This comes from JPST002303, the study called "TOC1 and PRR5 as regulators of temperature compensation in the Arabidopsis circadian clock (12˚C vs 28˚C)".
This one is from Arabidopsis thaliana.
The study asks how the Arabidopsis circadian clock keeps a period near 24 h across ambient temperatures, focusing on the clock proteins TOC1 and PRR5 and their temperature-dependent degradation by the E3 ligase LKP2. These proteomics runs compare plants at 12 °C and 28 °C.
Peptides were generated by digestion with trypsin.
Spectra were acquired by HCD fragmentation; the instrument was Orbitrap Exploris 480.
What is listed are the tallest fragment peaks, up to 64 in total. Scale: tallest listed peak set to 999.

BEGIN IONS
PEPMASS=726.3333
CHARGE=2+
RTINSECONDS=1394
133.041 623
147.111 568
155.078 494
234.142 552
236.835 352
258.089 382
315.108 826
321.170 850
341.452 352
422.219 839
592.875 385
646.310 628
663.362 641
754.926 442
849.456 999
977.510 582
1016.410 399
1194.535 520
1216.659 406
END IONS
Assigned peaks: 147.111 y1 +K | 234.142 y2 +S | 321.170 y3 +S | 422.219 y4 +T | 663.362 y6 +QL | 849.456 y8 +SV | 977.510 y9 +Q | 646.310 y12++ +PGC(cam) | 258.089 b2 +C(cam)P | 315.108 b3 +G | 133.041 a1 | 155.078 internal PG
Best match: C(cam)PGC(cam)QSVQLTSSK - near certain, 99%
Modified residues: carbamidomethylation on C1 and carbamidomethylation on C4 | Monoisotopic mass: 1450.6544 Da | Precursor error: -1.7 ppm | Explained intensity: 74% | Backbone bonds with an ion: 10 of 12 | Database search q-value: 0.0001 | Neutral mass: 1450.652 Da | Residues whose order the peaks leave open: S6-V7, Q8-L9